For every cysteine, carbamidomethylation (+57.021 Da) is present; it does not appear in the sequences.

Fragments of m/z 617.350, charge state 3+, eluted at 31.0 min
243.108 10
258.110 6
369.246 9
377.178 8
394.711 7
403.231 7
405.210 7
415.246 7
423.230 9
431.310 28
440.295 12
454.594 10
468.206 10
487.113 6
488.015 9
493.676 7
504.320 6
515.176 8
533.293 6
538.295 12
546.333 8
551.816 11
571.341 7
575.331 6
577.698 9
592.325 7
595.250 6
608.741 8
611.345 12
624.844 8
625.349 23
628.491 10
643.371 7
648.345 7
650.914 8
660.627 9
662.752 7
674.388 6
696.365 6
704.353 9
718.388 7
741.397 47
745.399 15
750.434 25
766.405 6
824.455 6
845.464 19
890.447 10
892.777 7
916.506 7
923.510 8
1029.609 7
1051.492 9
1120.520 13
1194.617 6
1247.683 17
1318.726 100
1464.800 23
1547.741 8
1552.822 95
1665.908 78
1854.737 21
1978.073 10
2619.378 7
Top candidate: ALLAYAFALAGNQDKRK
How sure: very high, 99%
Elemental formula: C84H136N24O23
Explained intensity: 50%
Cleavages seen: 10 of 16
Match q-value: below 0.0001
Protein match: Alpha-2-macroglobulin (A2M, P01023)
Residues: 1148-1164
Taxon: Homo sapiens
Peak labels: 243.108: internal NQ; 369.246: b4+; 403.231: internal AFAL; 423.230: y7++; 431.310: y3+; 546.333: y4+; 611.345: prec-H2O+++; 674.388: y5+; 741.397: y13++; 824.455: y15-H2O++; 845.464: y7+; 916.506: y8+; 1247.683: y11+; 1318.726: y12+; 1552.822: y14+; 1665.908: y15+

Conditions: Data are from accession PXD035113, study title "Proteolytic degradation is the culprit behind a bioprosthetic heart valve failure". The sample under study is from Homo sapiens. The study asks which factors drive structural valve deterioration of bioprosthetic heart valves fixed with ethylene glycol diglycidyl ether (EGDE) instead of glutaraldehyde. Proteomes of EGDE-treated bioprosthetic valves explanted because of structural valve deterioration were compared with native aortic valves excised for calcific aortic valve disease. Protease: trypsin. The data come from maXis.